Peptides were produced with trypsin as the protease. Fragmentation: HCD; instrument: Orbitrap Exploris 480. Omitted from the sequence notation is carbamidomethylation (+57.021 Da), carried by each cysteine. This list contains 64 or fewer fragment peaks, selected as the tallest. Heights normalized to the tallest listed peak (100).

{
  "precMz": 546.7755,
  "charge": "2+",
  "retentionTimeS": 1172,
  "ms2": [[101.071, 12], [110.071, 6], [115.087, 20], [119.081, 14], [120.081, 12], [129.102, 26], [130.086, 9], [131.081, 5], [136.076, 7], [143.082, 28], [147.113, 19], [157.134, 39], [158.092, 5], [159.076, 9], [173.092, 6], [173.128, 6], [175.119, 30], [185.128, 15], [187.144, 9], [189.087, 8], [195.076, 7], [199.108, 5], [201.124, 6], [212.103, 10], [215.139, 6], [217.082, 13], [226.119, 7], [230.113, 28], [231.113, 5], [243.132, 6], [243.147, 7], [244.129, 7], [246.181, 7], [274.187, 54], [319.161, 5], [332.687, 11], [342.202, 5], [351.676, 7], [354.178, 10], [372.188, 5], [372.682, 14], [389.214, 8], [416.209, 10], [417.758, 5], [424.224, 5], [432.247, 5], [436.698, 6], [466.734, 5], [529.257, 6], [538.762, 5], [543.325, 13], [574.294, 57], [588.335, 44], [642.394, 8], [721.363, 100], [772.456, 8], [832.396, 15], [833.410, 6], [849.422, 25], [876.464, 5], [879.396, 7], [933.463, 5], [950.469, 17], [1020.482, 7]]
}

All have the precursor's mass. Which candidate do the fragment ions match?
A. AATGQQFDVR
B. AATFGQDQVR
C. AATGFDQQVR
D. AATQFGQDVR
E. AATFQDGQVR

D. Per candidate, the matched b and y ions number 7 for A, 7 for B, 6 for C, 10 for D and 8 for E.

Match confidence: very high
Ions assigned: 175.119 y1+; 274.187 y2+; 389.214 y3+; 574.294 y5+; 721.363 y6+; 849.422 y7+; 950.469 y8+; 143.082 b2+; 244.129 b3+; 372.188 b4+; 158.092 y1-NH3+; 832.396 y7-NH3+; 416.209 y7-H2O++; 466.734 y8-H2O++; 226.119 b3-H2O+; 354.178 b4-H2O+; 115.087 a2+; 173.092 internal AT; 212.103 internal TQ-H2O; 230.113 internal TQ; 101.071 Q immonium; 120.081 F immonium